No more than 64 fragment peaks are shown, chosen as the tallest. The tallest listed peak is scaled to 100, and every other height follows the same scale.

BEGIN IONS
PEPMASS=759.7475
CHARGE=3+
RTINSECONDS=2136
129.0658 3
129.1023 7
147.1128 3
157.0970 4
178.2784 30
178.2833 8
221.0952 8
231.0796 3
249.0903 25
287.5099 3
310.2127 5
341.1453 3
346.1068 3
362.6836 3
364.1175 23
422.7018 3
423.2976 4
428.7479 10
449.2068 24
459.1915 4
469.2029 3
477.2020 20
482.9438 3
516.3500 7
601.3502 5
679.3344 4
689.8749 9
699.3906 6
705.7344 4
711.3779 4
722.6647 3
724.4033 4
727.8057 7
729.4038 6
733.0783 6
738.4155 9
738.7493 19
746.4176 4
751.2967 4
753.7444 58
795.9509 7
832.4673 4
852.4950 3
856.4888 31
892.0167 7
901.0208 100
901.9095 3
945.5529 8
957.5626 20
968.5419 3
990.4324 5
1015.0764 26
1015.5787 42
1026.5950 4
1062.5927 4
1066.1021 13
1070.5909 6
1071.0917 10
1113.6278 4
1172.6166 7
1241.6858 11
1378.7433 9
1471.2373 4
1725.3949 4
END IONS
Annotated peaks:
147.1128: y1
516.3500: y4
856.4888: y7
428.7479: y7²⁺
1026.5950: y9
1113.6278: y10
1241.6858: y12
1378.7433: y13
689.8749: y13²⁺
746.4176: y14²⁺
795.9509: y15²⁺
852.4950: y16²⁺
901.0208: y17²⁺
957.5626: y18²⁺
1015.0764: y19²⁺
249.0903: b2
364.1175: b3
477.2020: b4
711.3779: b14²⁺
129.1023: y1-H2O
892.0167: y17-H2O²⁺
231.0796: b2-H2O
346.1068: b3-H2O
459.1915: b4-H2O
221.0952: a2
449.2068: a4
738.4155: parent-CH4SO³⁺
753.7444: parent-H2O³⁺
129.0658: int(GA)
310.2127: int(PLV)
341.1453: int(PQD)
423.2976: int(IPLV)
469.2029: int(PQDQ)
738.7493: parent-CH4SO³⁺ isotope
1015.5787: y19²⁺ isotope
Candidate: M(+15.99)TDIPLVLHGASGIPQDQIKK
Reliability: firm
Calculated monoisotopic mass: 2276.2199 Da
Share of listed intensity explained: 75%
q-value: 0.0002
Protein's organism: Bacillus subtilis
Order not fixed by the main ion series: M1-T2, G10-A11, G13-I14, P15-D17, Q18-K20

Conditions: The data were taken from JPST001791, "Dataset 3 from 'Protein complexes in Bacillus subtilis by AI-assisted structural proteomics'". This sample is of Bacillus subtilis subsp. subtilis str. 168 origin. Experimental condition: strain: 168; material: cells, soluble proteome; treatment: in-cell crosslinking with DSSO; extract: crosslinked peptides enriched by cation exchange and size exclusion chromatography. The digestion used trypsin. Spectra were acquired on Orbitrap Fusion Lumos.